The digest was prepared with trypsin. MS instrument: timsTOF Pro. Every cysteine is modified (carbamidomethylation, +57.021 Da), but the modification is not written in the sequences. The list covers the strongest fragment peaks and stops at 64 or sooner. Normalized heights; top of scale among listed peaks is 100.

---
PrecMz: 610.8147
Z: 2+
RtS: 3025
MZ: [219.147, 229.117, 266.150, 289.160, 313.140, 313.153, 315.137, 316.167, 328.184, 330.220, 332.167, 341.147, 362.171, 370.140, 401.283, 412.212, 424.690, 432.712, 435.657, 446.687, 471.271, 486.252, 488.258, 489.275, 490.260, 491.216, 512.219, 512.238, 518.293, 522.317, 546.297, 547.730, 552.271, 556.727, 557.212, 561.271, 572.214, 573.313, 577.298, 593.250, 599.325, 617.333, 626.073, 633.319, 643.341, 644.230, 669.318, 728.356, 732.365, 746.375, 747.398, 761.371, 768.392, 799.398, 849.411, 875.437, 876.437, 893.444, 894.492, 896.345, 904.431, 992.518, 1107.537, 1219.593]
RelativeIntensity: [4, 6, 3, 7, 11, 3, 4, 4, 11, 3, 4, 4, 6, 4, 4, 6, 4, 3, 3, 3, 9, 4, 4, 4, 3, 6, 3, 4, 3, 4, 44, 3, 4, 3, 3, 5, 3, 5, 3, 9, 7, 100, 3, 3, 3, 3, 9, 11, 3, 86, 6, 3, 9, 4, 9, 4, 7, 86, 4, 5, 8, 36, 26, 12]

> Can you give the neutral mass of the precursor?
Subtract 1.00728 from the m/z and multiply the result by 2: 1219.615 Da.

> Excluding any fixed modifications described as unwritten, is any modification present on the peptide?
None to report.

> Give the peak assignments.
617.333 = y7, 746.375 = y8, 893.444 = y9, 546.297 = y6, 992.518 = y10, 1107.537 = y11, 328.184 = b3, 289.160 = y3, 599.325 = y7-H2O, 229.117 = b2, 362.171 = DVF internal, 489.275 = y5, 875.437 = y9-H2O

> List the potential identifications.
IDVFEAGTVGGR 99%

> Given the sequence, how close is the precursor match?
With a calculated m/z of 610.8171, the error comes to -4.0 ppm.

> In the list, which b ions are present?
b2 and b3.